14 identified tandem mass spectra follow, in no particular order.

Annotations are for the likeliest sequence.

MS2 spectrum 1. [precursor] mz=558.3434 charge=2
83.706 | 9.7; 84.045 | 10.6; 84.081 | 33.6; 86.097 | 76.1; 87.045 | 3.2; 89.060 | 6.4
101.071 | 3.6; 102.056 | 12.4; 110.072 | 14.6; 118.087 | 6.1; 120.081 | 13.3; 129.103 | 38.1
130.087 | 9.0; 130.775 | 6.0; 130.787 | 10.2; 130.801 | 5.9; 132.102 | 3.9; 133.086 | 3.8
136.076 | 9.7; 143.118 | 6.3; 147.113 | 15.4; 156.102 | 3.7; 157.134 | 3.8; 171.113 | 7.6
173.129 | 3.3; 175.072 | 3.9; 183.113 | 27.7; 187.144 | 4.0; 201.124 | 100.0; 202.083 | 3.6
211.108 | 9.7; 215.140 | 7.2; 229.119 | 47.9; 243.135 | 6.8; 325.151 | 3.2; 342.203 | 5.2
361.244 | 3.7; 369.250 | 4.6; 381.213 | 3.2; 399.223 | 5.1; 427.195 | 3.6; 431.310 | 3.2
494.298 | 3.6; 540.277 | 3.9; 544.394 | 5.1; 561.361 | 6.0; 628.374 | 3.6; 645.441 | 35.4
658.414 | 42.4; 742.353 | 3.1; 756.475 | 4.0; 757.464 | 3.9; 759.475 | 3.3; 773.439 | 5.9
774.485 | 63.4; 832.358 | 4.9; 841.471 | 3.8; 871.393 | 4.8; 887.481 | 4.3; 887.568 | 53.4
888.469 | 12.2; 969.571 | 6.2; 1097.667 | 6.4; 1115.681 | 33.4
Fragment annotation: 84.05 (immonium E-H2O), 84.08 (immonium K-NH3), 86.10 (immonium L/I), 102.06 (immonium E), 129.10 (y1-H2O), 130.09 (y1-NH3), 147.11 (y1), 187.14 (TL-CO internal), 201.12 (a2), 211.11 (b2-H2O), 215.14 (TL internal), 229.12 (b2), 243.14 (IE internal), 342.20 (b3), 431.31 (y3), 544.39 (y4), 645.44 (y5), 756.48 (y6-H2O), 757.46 (y6-NH3), 774.49 (y6), 841.47 (b7), 887.57 (y7), 969.57 (b8), 1115.68 (precursor)
Match: DIIETLRKK (confidence 0.99)
Backbone bonds with an ion: 7 of 8
Order taken from the database: D1-I2

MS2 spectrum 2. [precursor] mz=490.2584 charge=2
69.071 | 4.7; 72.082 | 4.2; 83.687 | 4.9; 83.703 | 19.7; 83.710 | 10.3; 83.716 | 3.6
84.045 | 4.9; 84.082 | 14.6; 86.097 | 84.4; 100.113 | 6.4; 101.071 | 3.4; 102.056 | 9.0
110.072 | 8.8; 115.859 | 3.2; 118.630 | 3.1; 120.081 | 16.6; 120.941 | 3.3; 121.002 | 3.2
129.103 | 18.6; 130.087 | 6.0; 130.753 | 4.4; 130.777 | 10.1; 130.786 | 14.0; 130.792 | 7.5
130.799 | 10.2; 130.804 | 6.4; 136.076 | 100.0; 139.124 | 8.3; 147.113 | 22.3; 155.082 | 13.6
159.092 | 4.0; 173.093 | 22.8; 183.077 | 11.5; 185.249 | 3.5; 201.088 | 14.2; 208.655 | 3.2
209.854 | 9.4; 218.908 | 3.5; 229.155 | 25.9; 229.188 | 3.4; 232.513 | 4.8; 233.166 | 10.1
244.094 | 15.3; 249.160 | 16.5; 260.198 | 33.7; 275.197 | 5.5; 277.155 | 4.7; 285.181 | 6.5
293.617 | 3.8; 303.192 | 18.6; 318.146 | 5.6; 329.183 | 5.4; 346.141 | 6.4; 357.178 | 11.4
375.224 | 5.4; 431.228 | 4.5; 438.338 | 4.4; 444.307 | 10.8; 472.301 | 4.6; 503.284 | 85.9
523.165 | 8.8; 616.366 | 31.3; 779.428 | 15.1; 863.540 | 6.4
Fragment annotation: 84.05 (immonium E-H2O), 84.08 (immonium K-NH3), 86.10 (immonium L/I), 102.06 (a1), 129.10 (y1-H2O), 130.09 (y1-NH3), 136.08 (immonium Y), 147.11 (y1), 173.09 (a2), 183.08 (b2-H2O), 201.09 (b2), 244.09 (GAD internal), 249.16 (YI-CO internal), 260.20 (y2), 277.16 (YI internal), 346.14 (b3-H2O), 357.18 (IGAD internal), 375.22 (y3), 503.28 (y5), 616.37 (y6), 779.43 (y7)
Match: EAYIGADIK (confidence 0.99)
Backbone bonds with an ion: 6 of 8
Order taken from the database: E1-A2, G5-A6

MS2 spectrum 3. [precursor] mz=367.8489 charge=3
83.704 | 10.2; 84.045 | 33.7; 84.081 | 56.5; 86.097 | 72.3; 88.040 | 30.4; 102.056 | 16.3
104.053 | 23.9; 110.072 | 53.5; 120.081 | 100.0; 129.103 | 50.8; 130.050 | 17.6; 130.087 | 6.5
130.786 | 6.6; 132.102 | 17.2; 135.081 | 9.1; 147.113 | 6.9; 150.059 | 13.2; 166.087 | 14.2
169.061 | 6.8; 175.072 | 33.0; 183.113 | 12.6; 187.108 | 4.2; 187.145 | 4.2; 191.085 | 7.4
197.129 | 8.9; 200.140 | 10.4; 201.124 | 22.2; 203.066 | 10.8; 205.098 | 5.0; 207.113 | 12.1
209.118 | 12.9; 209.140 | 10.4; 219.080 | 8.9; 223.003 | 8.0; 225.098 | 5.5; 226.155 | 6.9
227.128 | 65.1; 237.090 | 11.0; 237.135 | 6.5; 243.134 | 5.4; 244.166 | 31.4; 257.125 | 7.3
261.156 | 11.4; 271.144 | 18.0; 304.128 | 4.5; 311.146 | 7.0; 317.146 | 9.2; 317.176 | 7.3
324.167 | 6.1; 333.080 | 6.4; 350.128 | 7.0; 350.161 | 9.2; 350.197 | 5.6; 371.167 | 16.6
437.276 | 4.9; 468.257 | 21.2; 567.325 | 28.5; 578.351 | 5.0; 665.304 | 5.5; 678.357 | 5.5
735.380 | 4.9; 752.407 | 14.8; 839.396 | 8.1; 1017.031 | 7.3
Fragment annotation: 84.05 (immonium Q-NH3), 84.08 (immonium K-NH3), 88.04 (a1), 110.07 (immonium H), 120.08 (immonium F), 129.10 (y1-H2O), 130.09 (y1-NH3), 147.11 (y1), 175.07 (a2), 203.07 (b2), 226.16 (y2-H2O), 244.17 (y2), 324.17 (VSH internal), 468.26 (y4), 567.33 (y5), 678.36 (y6-NH3), 735.38 (y7-NH3), 752.41 (y7)
Match: DSFGQVSHPK (confidence 0.99)
Backbone bonds with an ion: 6 of 9
Order taken from the database: D1-S2, G4-Q5, S7-H8

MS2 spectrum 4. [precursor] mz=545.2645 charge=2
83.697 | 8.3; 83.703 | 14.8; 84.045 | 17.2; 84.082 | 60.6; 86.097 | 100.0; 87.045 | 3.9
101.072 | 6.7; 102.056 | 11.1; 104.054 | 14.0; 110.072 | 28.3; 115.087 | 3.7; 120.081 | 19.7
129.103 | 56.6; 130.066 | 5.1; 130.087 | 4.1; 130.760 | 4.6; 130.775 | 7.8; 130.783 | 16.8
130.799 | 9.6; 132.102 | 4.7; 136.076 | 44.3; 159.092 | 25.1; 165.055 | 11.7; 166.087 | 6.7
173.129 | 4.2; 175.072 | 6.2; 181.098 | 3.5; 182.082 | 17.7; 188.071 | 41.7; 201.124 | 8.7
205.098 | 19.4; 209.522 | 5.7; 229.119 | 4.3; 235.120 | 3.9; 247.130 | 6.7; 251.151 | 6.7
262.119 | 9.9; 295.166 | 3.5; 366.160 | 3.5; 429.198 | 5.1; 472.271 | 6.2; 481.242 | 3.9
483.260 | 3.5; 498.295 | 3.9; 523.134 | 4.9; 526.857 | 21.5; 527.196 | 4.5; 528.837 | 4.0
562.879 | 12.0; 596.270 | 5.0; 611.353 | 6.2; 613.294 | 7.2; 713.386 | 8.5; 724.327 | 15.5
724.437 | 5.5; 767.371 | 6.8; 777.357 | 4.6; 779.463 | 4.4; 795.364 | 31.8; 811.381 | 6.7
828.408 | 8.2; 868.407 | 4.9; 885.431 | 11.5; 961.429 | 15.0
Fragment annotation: 84.08 (immonium K-NH3), 159.09 (immonium W), 205.10 (y1), 262.12 (y2), 713.39 (b6), 811.38 (b7-NH3), 828.41 (b7), 868.41 (b8-NH3), 885.43 (b8), 961.43 (y8)
Match: KGRWANDGW (confidence 0.90)
Backbone bonds with an ion: 4 of 8
Order taken from the database: G2-N6

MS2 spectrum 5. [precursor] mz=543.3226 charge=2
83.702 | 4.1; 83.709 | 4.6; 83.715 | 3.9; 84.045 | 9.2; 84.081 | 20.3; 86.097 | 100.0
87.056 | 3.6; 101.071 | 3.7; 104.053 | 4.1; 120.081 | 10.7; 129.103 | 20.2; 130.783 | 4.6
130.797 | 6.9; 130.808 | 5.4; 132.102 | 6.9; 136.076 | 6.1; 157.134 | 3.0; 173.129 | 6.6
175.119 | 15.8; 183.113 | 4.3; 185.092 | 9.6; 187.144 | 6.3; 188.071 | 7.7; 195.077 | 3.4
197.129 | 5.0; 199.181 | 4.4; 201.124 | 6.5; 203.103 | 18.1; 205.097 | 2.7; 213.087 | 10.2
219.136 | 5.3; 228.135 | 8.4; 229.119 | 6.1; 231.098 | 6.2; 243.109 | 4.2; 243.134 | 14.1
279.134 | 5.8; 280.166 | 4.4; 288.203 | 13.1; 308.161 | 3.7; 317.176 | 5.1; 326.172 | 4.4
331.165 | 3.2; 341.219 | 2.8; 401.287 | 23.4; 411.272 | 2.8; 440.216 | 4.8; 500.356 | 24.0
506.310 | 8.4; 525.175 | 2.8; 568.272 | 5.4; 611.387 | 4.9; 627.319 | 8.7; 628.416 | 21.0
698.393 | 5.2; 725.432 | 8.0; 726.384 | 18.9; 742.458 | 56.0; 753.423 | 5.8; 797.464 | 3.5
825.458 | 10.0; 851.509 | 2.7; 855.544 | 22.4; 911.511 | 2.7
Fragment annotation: 84.05 (immonium E-H2O), 86.10 (immonium L/I), 87.06 (immonium N), 101.07 (immonium Q), 175.12 (y1), 203.10 (a2), 213.09 (b2-H2O), 228.14 (IN internal), 231.10 (b2), 243.11 (NQ internal), 288.20 (y2), 326.17 (b3-H2O), 341.22 (QVI internal), 401.29 (y3), 440.22 (b4-H2O), 500.36 (y4), 568.27 (b5-H2O), 611.39 (y5-NH3), 628.42 (y5), 725.43 (y6-NH3), 742.46 (y6), 855.54 (y7)
Match: ETINQVILR (confidence 0.90)
Backbone bonds with an ion: 7 of 8
Order taken from the database: E1-T2

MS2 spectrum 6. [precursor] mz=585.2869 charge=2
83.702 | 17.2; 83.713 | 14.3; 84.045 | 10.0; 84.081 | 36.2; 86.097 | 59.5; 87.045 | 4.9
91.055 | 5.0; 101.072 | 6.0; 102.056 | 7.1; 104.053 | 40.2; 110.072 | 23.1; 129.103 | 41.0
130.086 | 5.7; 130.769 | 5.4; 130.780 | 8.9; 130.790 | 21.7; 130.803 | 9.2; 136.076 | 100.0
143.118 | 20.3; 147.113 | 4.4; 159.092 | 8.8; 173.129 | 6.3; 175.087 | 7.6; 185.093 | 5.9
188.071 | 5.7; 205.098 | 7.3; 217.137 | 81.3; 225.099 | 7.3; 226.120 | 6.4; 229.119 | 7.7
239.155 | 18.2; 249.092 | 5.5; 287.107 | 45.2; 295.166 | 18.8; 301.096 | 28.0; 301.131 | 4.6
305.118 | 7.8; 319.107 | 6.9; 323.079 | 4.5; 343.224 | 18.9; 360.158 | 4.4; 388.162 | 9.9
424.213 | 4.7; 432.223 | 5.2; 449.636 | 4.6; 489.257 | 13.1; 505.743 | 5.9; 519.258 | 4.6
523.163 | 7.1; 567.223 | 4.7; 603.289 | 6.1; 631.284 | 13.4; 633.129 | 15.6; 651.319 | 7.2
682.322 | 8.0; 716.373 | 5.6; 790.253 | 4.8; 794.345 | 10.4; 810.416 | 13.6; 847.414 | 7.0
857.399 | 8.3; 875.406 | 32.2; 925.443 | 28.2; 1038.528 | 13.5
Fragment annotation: 84.08 (immonium K-NH3), 86.10 (immonium L/I), 104.05 (immonium M), 110.07 (immonium H), 136.08 (immonium Y), 217.14 (a2), 225.10 (SH internal), 229.12 (LD internal), 295.17 (y2), 301.13 (HY internal), 360.16 (b3), 388.16 (YSH internal), 432.22 (y3), 519.26 (y4), 651.32 (b5), 682.32 (y5), 810.42 (y6), 847.41 (a7), 857.40 (b7-H2O), 875.41 (b7), 925.44 (y7), 1038.53 (y8)
Match: MLDKYSHYL (confidence 0.99)
Backbone bonds with an ion: 7 of 8
Order taken from the database: Y8-L9

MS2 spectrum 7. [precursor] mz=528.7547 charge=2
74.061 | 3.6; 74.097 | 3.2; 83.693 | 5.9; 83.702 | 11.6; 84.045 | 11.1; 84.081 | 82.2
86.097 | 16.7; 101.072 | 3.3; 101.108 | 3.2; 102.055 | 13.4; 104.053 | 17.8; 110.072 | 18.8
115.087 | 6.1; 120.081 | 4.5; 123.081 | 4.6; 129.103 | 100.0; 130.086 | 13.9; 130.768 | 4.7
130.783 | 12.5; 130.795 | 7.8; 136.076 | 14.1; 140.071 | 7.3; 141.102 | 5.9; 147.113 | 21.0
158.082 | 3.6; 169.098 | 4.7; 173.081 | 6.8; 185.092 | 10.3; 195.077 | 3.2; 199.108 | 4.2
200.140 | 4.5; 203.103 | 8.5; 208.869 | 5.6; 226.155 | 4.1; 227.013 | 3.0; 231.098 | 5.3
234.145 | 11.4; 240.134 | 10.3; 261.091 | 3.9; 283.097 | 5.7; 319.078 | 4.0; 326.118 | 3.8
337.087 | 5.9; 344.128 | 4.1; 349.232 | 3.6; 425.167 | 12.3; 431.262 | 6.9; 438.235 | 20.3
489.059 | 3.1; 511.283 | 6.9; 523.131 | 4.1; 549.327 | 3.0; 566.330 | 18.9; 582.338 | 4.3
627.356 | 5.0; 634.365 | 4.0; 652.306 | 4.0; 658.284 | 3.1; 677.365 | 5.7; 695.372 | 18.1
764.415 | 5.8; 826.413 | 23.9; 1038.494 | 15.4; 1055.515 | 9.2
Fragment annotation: 74.06 (immonium T), 84.05 (immonium E-H2O), 84.08 (immonium K-NH3), 101.11 (immonium K), 102.06 (a1), 104.05 (immonium M), 120.08 (immonium F), 129.10 (y1-H2O), 130.09 (y1-NH3), 147.11 (y1), 203.10 (a2), 231.10 (b2), 234.15 (y2), 344.13 (b3-H2O), 438.24 (y4), 566.33 (y5), 658.28 (b6-H2O), 677.37 (y6-H2O), 695.37 (y6), 826.41 (y7)
Match: ETMEKGFSK (confidence 0.99)
Backbone bonds with an ion: 6 of 8
Order taken from the database: E1-T2, G6-F7

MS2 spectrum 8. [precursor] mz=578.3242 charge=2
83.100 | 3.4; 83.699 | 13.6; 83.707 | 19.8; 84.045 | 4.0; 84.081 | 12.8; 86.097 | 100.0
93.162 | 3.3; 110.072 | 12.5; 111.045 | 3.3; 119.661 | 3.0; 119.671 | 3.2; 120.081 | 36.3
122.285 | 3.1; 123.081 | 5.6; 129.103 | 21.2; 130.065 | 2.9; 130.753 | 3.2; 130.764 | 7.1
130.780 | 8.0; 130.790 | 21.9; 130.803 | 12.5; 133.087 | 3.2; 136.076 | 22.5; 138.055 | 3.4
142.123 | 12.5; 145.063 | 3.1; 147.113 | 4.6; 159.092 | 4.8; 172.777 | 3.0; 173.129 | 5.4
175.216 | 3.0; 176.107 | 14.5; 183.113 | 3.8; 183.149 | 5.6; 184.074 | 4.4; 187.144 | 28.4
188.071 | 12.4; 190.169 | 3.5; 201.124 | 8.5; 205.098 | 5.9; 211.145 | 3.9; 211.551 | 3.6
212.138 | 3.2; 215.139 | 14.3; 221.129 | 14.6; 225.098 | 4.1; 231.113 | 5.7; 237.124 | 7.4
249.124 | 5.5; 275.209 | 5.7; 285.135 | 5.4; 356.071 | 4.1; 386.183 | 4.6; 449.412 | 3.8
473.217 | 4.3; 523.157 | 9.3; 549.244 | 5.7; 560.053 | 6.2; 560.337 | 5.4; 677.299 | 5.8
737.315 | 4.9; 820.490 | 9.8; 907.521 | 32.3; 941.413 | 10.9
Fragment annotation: 84.08 (immonium K-NH3), 86.10 (immonium L/I), 120.08 (immonium F), 129.10 (y1-H2O), 147.11 (y1), 221.13 (a2), 231.11 (b2-H2O), 249.12 (b2), 275.21 (y2), 560.34 (y5), 820.49 (y7), 907.52 (y8)
Match: FTSFLDGLKK (confidence 0.99)
Backbone bonds with an ion: 5 of 9
Order taken from the database: F1-T2, F4-L5, D6-L8

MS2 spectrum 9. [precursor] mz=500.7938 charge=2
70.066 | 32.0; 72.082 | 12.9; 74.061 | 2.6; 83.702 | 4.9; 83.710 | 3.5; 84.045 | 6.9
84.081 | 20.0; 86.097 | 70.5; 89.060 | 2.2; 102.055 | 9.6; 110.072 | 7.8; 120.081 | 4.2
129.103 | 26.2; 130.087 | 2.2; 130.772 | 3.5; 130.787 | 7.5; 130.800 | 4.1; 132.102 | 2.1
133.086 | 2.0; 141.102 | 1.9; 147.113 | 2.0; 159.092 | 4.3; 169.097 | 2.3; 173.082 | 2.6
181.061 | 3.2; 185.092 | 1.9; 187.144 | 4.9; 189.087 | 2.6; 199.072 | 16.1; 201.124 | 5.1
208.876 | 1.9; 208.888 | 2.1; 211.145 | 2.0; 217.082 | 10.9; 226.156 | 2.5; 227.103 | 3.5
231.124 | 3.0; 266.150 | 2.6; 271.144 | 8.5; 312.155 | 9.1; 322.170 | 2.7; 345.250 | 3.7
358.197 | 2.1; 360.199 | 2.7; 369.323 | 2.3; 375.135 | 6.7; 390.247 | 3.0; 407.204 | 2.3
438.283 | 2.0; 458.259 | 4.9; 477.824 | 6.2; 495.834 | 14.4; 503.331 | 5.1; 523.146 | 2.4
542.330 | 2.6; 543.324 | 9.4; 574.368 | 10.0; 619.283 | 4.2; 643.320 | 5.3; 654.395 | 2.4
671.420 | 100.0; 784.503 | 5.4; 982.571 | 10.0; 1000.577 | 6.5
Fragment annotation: 70.07 (immonium P), 84.05 (immonium E-H2O), 84.08 (immonium K-NH3), 86.10 (immonium L/I), 102.06 (a1), 129.10 (y1-H2O), 130.09 (y1-NH3), 141.10 (PA-CO internal), 147.11 (y1), 169.10 (PA internal), 189.09 (a2), 199.07 (b2-H2O), 201.12 (SL internal), 211.15 (LP internal), 217.08 (b2), 312.16 (b3-H2O), 390.25 (y3), 438.28 (PALR internal), 503.33 (y4), 574.37 (y5), 654.40 (y6-NH3), 671.42 (y6), 784.50 (y7), 1000.58 (precursor)
Match: ESLPALRSK (confidence 0.99)
Backbone bonds with an ion: 6 of 8
Order taken from the database: E1-S2, R7-S8

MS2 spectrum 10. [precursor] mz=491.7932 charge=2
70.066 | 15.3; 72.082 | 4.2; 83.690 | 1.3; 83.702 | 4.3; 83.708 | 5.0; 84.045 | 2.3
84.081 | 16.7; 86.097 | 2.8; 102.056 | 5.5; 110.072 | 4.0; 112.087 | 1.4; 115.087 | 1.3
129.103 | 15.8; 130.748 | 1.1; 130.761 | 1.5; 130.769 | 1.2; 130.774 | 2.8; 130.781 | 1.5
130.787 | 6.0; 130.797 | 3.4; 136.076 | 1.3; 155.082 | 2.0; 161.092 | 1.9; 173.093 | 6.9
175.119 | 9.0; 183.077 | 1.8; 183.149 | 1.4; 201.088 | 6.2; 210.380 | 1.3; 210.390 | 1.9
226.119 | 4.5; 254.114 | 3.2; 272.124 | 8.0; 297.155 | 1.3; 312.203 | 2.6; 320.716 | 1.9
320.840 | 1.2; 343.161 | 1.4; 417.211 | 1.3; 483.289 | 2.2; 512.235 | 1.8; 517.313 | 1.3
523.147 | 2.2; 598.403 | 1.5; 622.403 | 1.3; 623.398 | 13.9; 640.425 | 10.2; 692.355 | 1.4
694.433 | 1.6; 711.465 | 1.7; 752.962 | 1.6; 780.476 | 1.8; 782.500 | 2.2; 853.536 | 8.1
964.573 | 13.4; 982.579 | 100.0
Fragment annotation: 70.07 (immonium P), 72.08 (immonium V), 84.05 (immonium E-H2O), 86.10 (immonium L/I), 102.06 (a1), 112.09 (immonium R-NH3), 173.09 (a2), 175.12 (y1), 183.08 (b2-H2O), 201.09 (b2), 254.11 (b3-H2O), 272.12 (b3), 694.43 (y6-NH3), 711.47 (y6), 782.50 (y7), 853.54 (y8), 982.58 (precursor)
Match: EAAVIRAPR (confidence 0.95)
Backbone bonds with an ion: 4 of 8
Order taken from the database: V4-P8

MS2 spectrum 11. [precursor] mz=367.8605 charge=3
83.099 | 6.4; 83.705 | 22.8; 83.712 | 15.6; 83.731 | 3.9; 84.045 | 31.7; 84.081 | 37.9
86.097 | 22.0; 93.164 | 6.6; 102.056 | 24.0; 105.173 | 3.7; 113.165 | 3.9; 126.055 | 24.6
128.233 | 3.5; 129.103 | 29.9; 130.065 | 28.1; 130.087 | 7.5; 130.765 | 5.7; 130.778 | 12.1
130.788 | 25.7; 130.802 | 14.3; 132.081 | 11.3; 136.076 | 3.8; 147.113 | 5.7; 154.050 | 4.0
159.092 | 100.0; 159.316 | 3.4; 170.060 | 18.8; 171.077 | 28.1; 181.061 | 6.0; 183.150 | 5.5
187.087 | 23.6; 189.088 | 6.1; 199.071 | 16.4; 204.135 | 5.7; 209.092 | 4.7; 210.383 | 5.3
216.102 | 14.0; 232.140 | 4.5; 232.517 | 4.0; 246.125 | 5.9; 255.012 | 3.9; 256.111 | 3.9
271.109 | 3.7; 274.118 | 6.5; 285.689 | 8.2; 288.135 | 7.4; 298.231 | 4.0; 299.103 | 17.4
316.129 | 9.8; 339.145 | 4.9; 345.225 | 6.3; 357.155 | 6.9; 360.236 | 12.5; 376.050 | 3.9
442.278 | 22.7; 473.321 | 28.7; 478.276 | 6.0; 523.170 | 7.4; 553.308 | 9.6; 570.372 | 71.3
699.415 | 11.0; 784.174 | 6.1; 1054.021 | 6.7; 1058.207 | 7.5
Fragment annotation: 84.05 (immonium E-H2O), 84.08 (immonium K-NH3), 86.10 (immonium L/I), 102.06 (a1), 129.10 (y1-H2O), 130.09 (y1-NH3), 147.11 (y1), 159.09 (immonium W), 189.09 (a2), 199.07 (b2-H2O), 204.14 (y2), 285.69 (y5^2+), 360.24 (y3), 473.32 (y4), 570.37 (y5), 699.42 (y6)
Match: ESWEPLRGK (confidence 0.99)
Backbone bonds with an ion: 6 of 8
Order taken from the database: E1-W3

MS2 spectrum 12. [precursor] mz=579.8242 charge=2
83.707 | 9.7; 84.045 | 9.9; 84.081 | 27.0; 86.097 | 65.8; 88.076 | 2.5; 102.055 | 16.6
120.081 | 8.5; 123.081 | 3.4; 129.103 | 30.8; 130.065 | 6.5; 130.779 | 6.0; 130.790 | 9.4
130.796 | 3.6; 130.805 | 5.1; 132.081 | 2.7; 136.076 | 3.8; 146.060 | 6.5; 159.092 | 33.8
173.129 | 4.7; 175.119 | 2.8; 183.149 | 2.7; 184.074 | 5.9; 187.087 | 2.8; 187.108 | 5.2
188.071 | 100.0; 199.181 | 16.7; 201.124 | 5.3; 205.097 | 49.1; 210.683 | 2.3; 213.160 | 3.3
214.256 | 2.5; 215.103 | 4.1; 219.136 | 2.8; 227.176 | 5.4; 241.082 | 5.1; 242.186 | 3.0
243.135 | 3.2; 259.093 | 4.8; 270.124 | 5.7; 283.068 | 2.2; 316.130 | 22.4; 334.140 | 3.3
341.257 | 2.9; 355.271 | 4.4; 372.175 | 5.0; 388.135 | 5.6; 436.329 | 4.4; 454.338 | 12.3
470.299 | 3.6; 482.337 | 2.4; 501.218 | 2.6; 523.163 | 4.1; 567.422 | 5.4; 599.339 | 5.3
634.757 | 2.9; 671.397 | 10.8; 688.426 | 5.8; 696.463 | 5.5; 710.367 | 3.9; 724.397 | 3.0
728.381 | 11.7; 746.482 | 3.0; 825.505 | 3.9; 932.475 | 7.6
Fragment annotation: 84.05 (immonium E-H2O), 84.08 (immonium K-NH3), 86.10 (immonium L/I), 102.06 (immonium E), 159.09 (immonium W), 187.09 (y1-H2O), 199.18 (a2), 205.10 (y1), 227.18 (b2), 316.13 (y2-H2O), 334.14 (y2), 341.26 (LKV internal), 355.27 (b3), 372.18 (IEE internal), 388.14 (EEE internal), 436.33 (b4-H2O), 454.34 (b4), 470.30 (KVIE internal), 501.22 (IEEE internal), 567.42 (b5), 696.46 (b6), 825.51 (b7), 932.48 (y7)
Match: ILKVIEEEW (confidence 0.99)
Backbone bonds with an ion: 7 of 8
Order taken from the database: none

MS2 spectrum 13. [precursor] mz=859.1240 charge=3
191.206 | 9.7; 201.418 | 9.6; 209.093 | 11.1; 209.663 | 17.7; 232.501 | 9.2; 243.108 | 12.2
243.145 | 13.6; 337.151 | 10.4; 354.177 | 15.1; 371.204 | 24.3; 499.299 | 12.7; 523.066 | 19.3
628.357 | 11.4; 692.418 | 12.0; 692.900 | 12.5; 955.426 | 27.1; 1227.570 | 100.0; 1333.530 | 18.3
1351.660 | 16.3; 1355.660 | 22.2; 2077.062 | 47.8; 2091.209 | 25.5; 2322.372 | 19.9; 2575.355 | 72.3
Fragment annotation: 243.11 (NQ internal), 243.15 (b2), 354.18 (b3-NH3), 371.20 (b3), 499.30 (b4), 628.36 (b5-H2O), 955.43 (y7), 1227.57 (y10), 1355.66 (y11), 2077.06 (y18), 2575.36 (precursor)
Match: KNQKFGFGGKKKGSKWNTRESY (confidence 0.90)
Backbone bonds with an ion: 6 of 21
Order taken from the database: K1-N2, F5-K11, G13-K15, W16-Y22

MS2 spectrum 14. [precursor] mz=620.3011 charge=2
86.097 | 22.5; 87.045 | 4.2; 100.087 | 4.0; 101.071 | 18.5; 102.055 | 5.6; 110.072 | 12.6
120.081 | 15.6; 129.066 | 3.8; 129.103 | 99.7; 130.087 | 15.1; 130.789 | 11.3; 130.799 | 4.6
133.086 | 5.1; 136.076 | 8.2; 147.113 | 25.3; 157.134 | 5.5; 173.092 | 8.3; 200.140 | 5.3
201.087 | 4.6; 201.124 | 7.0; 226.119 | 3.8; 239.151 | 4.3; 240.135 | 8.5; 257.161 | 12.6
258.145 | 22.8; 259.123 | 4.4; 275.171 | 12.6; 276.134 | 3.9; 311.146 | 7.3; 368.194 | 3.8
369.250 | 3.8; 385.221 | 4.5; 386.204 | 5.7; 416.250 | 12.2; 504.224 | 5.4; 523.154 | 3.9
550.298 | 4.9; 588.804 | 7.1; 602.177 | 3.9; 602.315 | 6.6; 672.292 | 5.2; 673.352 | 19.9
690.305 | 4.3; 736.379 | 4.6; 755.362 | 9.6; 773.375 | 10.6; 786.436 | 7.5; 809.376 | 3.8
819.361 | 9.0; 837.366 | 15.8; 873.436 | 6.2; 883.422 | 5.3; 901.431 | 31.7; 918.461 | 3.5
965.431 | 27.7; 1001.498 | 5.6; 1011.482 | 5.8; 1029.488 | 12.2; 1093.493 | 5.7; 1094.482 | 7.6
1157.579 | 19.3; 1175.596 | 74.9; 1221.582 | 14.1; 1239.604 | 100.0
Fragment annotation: 101.07 (immonium Q), 102.06 (a1), 120.08 (immonium F), 129.10 (y1-H2O), 130.09 (y1-NH3), 147.11 (y1), 173.09 (a2), 201.09 (b2), 257.16 (y2-H2O), 258.15 (y2-NH3), 275.17 (y2), 385.22 (y3-H2O), 386.20 (y3-NH3), 504.22 (b4), 550.30 (y4), 672.29 (b5-H2O), 690.31 (b5), 736.38 (y5), 773.38 (b6-CH4SO), 809.38 (a6), 819.36 (b6-H2O), 837.37 (b6), 901.43 (b7-CH4SO), 965.43 (b7), 1029.49 (b8-CH4SO), 1093.49 (b8)
Match: EAM(+15.99)RWFQQK (confidence 0.99)
Backbone bonds with an ion: 6 of 8
Order taken from the database: E1-A2, M3-R4

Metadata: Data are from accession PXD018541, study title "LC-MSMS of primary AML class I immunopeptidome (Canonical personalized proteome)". Organism of origin: Homo sapiens. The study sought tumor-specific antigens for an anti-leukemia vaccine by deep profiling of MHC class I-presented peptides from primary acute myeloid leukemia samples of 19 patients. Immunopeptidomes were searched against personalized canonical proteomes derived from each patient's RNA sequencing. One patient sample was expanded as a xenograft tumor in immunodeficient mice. The peptides went into the measurement without being digested by a protease. Spectrometer: Q Exactive HF.